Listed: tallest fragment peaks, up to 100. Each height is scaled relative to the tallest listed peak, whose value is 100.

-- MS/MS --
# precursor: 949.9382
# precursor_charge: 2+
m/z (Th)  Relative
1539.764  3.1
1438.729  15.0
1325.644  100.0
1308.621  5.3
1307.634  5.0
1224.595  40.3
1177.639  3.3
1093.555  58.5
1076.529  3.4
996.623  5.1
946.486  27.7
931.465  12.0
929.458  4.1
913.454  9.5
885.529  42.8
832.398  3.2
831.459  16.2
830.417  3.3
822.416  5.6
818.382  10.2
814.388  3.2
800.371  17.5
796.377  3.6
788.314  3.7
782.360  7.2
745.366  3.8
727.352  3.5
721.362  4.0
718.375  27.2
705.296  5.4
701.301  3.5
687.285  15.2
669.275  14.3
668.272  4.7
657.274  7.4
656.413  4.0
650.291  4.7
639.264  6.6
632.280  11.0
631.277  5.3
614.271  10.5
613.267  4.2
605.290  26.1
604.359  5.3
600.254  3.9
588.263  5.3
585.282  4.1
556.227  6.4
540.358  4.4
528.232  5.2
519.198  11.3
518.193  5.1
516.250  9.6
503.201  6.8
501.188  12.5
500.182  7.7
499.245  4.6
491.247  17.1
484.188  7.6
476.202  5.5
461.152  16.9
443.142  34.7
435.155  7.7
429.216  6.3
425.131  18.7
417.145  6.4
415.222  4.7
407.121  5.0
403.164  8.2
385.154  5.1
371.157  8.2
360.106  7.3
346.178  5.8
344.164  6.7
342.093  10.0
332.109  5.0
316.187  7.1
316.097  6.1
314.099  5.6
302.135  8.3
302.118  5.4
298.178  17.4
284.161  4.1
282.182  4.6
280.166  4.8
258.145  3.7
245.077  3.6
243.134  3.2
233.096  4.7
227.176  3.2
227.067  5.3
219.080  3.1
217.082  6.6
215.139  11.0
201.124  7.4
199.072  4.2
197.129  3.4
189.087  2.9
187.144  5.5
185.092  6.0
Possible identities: {"EDDTITMFDILNSQEK": "confident"}
Formula: C80H127N19O32S
Calculated mass: 1897.8615 Da
Share of listed intensity explained: 53%
Bonds covered: 11 of 15
Taxon: Saccharomyces cerevisiae
Explained peaks: 1325.644 is y11, 1093.555 is y9, 1224.595 is y10, 443.142 is b4-H2O, 946.486 is y8, 718.375 is y6, 605.290 is y5, 298.178 is int. TIT-H2O, 491.247 is y4, 461.152 is b4, 831.459 is y7, 1438.729 is y12, 215.139 is int. TI, 342.093 is b3-H2O, 657.274 is b6-H2O, 360.106 is b3, 316.187 is int. TIT, 217.082 is a2, 556.227 is b5-H2O, 346.178 is int. ITM, 187.144 is int. TI-CO, 588.263 is y5-NH3, 227.067 is b2-H2O, 1308.621 is y11-NH3, 332.109 is a3, 1307.634 is y11-H2O, 233.096 is int. TM, 929.458 is y8-NH3, 788.314 is b7-H2O, 258.145 is y2-H2O, 245.077 is b2, 1076.529 is y9-NH3, 197.129 is int. TI-H2O, 227.176 is int. IL, 1539.764 is y13

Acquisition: Organism: Saccharomyces cerevisiae. Conditions of this sample: material: affinity pull-down eluate. For digestion, trypsin was used. Source instrument: Orbitrap Fusion Lumos. Fragment m/z values are singly charged equivalents where a charge could be assigned, and as recorded otherwise.